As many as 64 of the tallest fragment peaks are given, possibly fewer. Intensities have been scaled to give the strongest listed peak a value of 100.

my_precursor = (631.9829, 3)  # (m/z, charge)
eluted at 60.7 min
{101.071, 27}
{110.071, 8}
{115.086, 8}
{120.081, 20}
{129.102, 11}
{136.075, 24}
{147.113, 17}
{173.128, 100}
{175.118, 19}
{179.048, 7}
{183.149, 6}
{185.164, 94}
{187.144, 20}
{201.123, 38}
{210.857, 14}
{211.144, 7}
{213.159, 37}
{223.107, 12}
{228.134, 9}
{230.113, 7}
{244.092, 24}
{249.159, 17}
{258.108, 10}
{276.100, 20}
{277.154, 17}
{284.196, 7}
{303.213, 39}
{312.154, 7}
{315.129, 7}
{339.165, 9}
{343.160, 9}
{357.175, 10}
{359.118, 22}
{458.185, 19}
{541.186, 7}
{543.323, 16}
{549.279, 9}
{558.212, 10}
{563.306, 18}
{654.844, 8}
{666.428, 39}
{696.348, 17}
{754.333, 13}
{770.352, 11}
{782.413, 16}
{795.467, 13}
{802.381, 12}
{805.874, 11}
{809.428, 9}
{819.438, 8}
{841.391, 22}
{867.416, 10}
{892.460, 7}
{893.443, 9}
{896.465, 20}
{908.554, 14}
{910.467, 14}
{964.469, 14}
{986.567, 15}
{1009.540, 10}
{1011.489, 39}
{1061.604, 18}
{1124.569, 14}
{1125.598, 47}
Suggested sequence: LVAADGNEIDSLFMDKR
ID confidence: 0.99
Precursor mass error: -1.8 ppm; Intensity explained: 36%; Bonds covered: 11 of 16; Protein: Phosphatidylserine lipase ABHD16A-like (LOC116292902, A0A6P8HU10); Position in protein: 228-244; Neutral mass: 1892.927 Da
Fragment assignments: imm F = 120.08 | y1 = 175.12 | a2 = 185.16 | b2 = 213.16 | int. ADG = 244.09 | int. AAD = 258.11 | b3 = 284.20 | y2 = 303.21 | int. AADG = 315.13 | int. NEI-18 = 339.17 | int. NEI = 357.18 | y4 = 549.28 | y5 = 696.35 | y13^2 = 770.35 | y14^2 = 805.87 | y6 = 809.43 | y15^2 = 841.39 | y7 = 896.47 | y8 = 1011.49 | y9 = 1124.57

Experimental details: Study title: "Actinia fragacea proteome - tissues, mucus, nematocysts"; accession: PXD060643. Organism: Actinia fragacea. The sample: material: nematocysts; extract: SDT buffer protein extract, trypsin digest. Protease used: trypsin. Instrument of acquisition: Q Exactive HF.